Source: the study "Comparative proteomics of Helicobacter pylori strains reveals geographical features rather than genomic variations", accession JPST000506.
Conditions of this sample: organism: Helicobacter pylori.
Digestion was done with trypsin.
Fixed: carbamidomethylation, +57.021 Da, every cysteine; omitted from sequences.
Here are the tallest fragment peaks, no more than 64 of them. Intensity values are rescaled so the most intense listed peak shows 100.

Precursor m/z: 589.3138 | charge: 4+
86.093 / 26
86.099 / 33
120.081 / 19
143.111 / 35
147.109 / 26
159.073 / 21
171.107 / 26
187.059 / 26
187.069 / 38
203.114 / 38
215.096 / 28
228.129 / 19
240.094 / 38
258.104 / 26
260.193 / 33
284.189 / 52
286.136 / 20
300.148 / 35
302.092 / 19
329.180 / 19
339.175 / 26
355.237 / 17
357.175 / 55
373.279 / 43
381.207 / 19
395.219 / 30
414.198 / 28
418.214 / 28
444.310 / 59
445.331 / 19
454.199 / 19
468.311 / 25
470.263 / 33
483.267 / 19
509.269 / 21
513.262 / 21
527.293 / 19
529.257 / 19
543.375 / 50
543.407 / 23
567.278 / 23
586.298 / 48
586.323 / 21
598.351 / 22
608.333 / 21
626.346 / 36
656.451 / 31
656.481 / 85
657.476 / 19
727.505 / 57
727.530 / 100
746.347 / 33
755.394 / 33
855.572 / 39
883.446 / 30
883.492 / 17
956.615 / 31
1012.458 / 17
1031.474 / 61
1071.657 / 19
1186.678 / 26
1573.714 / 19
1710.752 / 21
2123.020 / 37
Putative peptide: GLGEIGVEQVDADDTQALVALIK, 99%
Monoisotopic mass: 2353.2377 Da | Error: -4.9 ppm | Cleavages seen: 19 of 22 | Precursor neutral mass: 2353.226 Da | Order not fixed by the main ion series: G1-L2, V10-A12
Annotated peaks:
86.093 / 26 ?
86.099 / 33 imm(L/I)
120.081 / 19 ?
143.111 / 35 ?
147.109 / 26 y1+
159.073 / 21 internal-GE-CO
171.107 / 26 b2+
187.059 / 26 ?
187.069 / 38 internal-GE
203.114 / 38 ?
215.096 / 28 ?
228.129 / 19 b3+
240.094 / 38 internal-EQ-H2O
258.104 / 26 internal-EQ
260.193 / 33 y2+
284.189 / 52 ?
286.136 / 20 internal-GVE
300.148 / 35 ?
302.092 / 19 internal-DAD
329.180 / 19 a4+
339.175 / 26 b4-H2O+
355.237 / 17 internal-ALVA
357.175 / 55 b4+
373.279 / 43 y3+
381.207 / 19 ?
395.219 / 30 ?
414.198 / 28 internal-GVEQ
418.214 / 28 ?
444.310 / 59 y4+
445.331 / 19 ?
454.199 / 19 ?
468.311 / 25 ?
470.263 / 33 b5+
483.267 / 19 ?
509.269 / 21 b6-H2O+
513.262 / 21 ?
527.293 / 19 b6+
529.257 / 19 ?
543.375 / 50 y5+
543.407 / 23 ?
567.278 / 23 ?
586.298 / 48 ?
586.323 / 21 ?
598.351 / 22 a7+
608.333 / 21 b7-H2O+
626.346 / 36 b7+
656.451 / 31 ?
656.481 / 85 y6+
657.476 / 19 y6+ iso1
727.505 / 57 y7+
727.530 / 100 ?
746.347 / 33 ?
755.394 / 33 b8+
855.572 / 39 y8+
883.446 / 30 b9+
883.492 / 17 ?
956.615 / 31 y9+
1012.458 / 17 ?
1031.474 / 61 ?
1071.657 / 19 y10+
1186.678 / 26 y11+
1573.714 / 19 ?
1710.752 / 21 ?
2123.020 / 37 ?